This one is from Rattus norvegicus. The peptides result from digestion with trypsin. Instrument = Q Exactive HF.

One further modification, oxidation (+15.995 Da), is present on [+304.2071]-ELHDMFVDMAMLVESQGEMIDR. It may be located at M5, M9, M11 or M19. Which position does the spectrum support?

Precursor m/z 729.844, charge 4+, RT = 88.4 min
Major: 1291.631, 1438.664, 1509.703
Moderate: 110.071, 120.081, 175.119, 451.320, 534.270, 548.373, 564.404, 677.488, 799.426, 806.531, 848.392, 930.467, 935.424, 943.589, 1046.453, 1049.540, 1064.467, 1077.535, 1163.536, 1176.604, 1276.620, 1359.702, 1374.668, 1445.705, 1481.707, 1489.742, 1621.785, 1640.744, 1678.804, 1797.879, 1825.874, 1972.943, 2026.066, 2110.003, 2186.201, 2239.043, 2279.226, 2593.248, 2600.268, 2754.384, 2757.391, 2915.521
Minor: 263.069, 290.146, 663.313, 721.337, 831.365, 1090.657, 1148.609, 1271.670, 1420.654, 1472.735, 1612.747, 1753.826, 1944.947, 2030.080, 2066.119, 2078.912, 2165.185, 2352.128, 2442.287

So it is M9: [+304.2071]-ELHDMFVDM[+15.9949]AMLVESQGEMIDR. A modification at M9 accounts for b9 at 1438.664 and b10 at 1509.703, whereas one at M11 does not. A modification at M9 accounts for b6 at 1077.535, b7 at 1176.604 and b8 at 1291.631, whereas one at M5 does not. Compatible with y9 at 1064.467, b9 at 1438.664 and b10 at 1509.703: M9. Not compatible: M19.

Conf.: 95%
Fragment matches: 175.119 y1, 290.146 y2, 534.270 y4, 663.313 y5, 848.392 y7, 935.424 y8, 1064.467 y9, 1163.536 y10, 1276.620 y11, 799.426 b4, 930.467 b5, 1077.535 b6, 1176.604 b7, 1291.631 b8, 1438.664 b9, 1509.703 b10, 1640.744 b11, 1753.826 b12, 831.365 y7-NH3, 1046.453 y9-H2O, 1374.668 b9-CH4SO, 1420.654 b9-H2O, 1445.705 b10-CH4SO, 1049.540 a6, 1148.609 a7, 1481.707 a10, 1612.747 a11, 263.069 int. DM[+15.9949], 110.071 immonium H, 120.081 immonium F